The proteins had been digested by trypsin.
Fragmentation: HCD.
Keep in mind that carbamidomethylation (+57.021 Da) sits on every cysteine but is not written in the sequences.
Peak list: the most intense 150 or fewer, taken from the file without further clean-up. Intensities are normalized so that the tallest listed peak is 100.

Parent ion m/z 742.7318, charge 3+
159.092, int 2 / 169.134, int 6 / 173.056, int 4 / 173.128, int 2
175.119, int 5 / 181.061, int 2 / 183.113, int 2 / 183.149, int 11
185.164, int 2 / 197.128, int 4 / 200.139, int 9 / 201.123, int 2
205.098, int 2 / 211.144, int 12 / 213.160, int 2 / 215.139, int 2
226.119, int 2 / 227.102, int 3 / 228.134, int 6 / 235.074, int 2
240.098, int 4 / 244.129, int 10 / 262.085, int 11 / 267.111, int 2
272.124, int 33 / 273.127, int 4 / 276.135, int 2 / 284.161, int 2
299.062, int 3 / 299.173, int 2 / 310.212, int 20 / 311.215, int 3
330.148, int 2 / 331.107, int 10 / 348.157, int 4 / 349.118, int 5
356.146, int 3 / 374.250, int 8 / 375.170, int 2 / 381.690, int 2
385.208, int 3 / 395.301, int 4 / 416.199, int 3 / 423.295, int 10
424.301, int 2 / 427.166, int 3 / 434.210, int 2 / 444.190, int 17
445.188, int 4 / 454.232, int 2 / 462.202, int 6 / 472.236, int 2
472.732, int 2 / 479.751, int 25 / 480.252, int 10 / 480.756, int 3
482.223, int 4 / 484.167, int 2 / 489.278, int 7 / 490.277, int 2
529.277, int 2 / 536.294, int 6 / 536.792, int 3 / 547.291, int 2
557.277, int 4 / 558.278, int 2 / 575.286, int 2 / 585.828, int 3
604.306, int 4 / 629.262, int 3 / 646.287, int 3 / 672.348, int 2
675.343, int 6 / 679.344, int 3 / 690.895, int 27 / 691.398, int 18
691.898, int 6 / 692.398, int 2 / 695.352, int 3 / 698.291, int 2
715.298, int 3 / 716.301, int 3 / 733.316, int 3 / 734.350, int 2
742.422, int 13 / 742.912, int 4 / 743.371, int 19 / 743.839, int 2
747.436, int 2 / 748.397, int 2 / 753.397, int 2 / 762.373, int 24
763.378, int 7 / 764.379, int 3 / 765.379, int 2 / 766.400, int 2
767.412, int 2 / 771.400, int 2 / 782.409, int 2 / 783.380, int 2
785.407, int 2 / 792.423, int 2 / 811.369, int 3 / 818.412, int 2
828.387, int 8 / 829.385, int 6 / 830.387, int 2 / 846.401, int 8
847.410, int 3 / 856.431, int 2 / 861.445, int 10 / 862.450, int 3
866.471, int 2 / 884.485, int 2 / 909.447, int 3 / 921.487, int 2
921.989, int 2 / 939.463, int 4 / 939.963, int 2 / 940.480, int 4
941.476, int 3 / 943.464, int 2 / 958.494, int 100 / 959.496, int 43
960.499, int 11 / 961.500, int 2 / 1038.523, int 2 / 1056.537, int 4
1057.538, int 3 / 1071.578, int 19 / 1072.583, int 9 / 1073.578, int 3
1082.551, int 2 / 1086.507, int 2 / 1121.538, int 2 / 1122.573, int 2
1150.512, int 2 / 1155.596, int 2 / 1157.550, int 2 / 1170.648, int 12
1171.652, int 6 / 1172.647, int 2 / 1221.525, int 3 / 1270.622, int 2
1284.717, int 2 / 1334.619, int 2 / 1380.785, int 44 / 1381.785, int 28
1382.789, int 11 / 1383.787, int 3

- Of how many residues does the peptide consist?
  It has 21 residues.

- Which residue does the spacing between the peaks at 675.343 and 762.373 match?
  Between the peaks lies a gap of 87.030, matching serine (S), for which the residue mass is 87.032.

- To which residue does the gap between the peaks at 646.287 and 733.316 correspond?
  The interval measures 87.029 and matches serine (S), residue mass 87.032.

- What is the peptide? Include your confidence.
  #1 DGVINM(+15.99)SIPIVLPVSADDKAR: firm

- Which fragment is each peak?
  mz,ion
169.134,PV-CO internal
173.056,b2
173.128,SI-CO internal
175.119,y1
183.113,SI-H2O internal
183.149,IP-CO internal
185.164,VI-CO internal
197.128,PV internal
200.139,KA internal
201.123,SI internal
211.144,IP internal
213.160,VI internal
228.134,IN internal
235.074,M(+15.99)S internal
244.129,a3
262.085,NM(+15.99) internal
272.124,b3
273.127,b3 isotope
284.161,PVS internal
310.212,PIV internal
311.215,PIV internal isotope
330.148,M(+15.99)SI-H2O internal
331.107,NM(+15.99)S-H2O internal
348.157,M(+15.99)SI internal
349.118,NM(+15.99)S internal
374.250,y3
375.170,INM(+15.99) internal
381.690,y7++
385.208,b4
423.295,IPIV internal
424.301,IPIV internal isotope
462.202,INM(+15.99)S internal
479.751,y9++
480.252,y9++ isotope
480.756,y9++ 2nd isotope
482.223,b5-NH3
489.278,y4
490.277,y4 isotope
536.294,y10++
536.792,y10++ isotope
585.828,y11++
604.306,y5
629.262,b6-NH3
646.287,b6
675.343,y6
690.895,y13++
691.398,y13++ isotope
691.898,y13++ 2nd isotope
692.398,y13++ 3rd isotope
733.316,b7
747.436,y14++
762.373,y7
763.378,y7 isotope
764.379,y7 2nd isotope
765.379,y7 3rd isotope
818.412,a8
828.387,b8-H2O
829.385,b8-H2O isotope
830.387,b8-H2O 2nd isotope
846.401,b8
847.410,b8 isotope
861.445,y8
862.450,y8 isotope
921.487,y17++
921.989,y17++ isotope
940.480,y9-H2O
941.476,y9-H2O isotope
958.494,y9
959.496,y9 isotope
960.499,y9 2nd isotope
961.500,y9 3rd isotope
1038.523,b10-H2O
1056.537,b10
1057.538,b10 isotope
1071.578,y10
1072.583,y10 isotope
1073.578,y10 2nd isotope
1170.648,y11
1171.652,y11 isotope
1172.647,y11 2nd isotope
1380.785,y13
1381.785,y13 isotope
1382.789,y13 2nd isotope
1383.787,y13 3rd isotope

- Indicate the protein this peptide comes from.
  Bifunctional 3'-phosphoadenosine 5'-phosphosulfate synthase 2 (Papss2, O88428), residues 295 to 315 (other genes whose proteins hold it: 1).

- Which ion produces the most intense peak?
  The ion at m/z 958.494 is y9, corresponding to the last 9 residues (PVSADDKAR), charge 1+.